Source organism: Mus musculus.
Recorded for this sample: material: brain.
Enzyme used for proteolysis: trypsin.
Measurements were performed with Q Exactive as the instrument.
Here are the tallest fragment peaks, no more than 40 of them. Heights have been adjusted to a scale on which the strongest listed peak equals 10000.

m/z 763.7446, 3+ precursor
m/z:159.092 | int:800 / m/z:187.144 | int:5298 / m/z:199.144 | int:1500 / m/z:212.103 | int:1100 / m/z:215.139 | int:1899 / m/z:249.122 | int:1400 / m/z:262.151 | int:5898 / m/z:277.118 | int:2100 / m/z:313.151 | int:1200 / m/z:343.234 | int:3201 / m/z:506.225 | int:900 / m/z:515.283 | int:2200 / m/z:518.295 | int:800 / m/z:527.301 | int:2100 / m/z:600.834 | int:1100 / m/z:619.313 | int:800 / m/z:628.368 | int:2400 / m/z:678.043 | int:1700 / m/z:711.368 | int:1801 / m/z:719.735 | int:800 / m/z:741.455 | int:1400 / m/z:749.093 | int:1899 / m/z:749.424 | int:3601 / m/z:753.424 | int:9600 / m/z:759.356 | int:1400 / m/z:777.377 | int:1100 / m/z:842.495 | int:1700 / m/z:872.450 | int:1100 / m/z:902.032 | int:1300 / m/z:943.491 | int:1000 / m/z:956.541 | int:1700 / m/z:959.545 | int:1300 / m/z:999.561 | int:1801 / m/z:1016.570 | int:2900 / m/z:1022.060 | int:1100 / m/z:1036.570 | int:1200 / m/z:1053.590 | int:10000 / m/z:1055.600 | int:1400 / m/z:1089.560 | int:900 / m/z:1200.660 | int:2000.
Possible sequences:
#1 FETQLGTLAQFPNTLLGDPVK: 99%
Modified residues: none | Error: +2.9 ppm | Share of listed intensity explained: 56% | Bond coverage: 12 of 20 | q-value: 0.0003 | Protein match: Potassium voltage-gated channel subfamily A member 5 (Kcna5, Q61762) | Residues: 122-142 | Protein's organism: Mus musculus | Order taken from the database: F1-E2, T3-Q4, G6-T7, L8-Q10, G17-D18, P19-K21
Marked peaks: 187.144 int TL-CO | 212.103 int PN | 215.139 int TL | 249.122 a2 | 277.118 b2 | 313.151 int PNT | 343.234 y3 | 506.225 b4 | 515.283 y5 | 518.295 y10-H2O²⁺ | 527.301 y10²⁺ | 600.834 y11²⁺ | 619.313 b5 | 628.368 y6 | 741.455 y7 | 777.377 b7 | 842.495 y8 | 872.450 b8-H2O | 943.491 b9-H2O | 956.541 y9 | 1036.570 y10-NH3 | 1053.590 y10 | 1089.560 b10 | 1200.660 y11